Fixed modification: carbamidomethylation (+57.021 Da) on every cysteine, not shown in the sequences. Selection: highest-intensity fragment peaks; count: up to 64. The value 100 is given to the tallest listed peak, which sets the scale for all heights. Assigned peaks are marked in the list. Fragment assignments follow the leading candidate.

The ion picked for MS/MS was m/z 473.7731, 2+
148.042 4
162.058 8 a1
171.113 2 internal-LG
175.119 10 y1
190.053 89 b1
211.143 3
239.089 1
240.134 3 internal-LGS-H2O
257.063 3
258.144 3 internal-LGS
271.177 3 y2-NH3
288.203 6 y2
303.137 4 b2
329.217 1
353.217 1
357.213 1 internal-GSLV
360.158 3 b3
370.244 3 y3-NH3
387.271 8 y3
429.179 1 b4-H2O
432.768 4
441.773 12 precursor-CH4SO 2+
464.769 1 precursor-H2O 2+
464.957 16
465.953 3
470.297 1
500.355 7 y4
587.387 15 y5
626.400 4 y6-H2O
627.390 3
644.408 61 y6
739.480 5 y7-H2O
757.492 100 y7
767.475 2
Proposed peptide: [Acetyl]-M[Oxidation]LGSLVLR (prob. 99%)
Modified residues: acetylation on the N-terminus and oxidation on M1; Formula: C41H75N11O12S; Calculated mass: 945.5317 Da; Mass error: -0.1 ppm; Matched intensity: 89%; Cleavages seen: 7 of 7; Protein match: Mitochondrial disaggregase (CLPB, Q9H078); Residues: 1-8; Species: Homo sapiens; Residues whose order the peaks leave open: none

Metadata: The sample originates from Homo sapiens. Proteolytic enzyme: trypsin. The fragments were produced by HCD.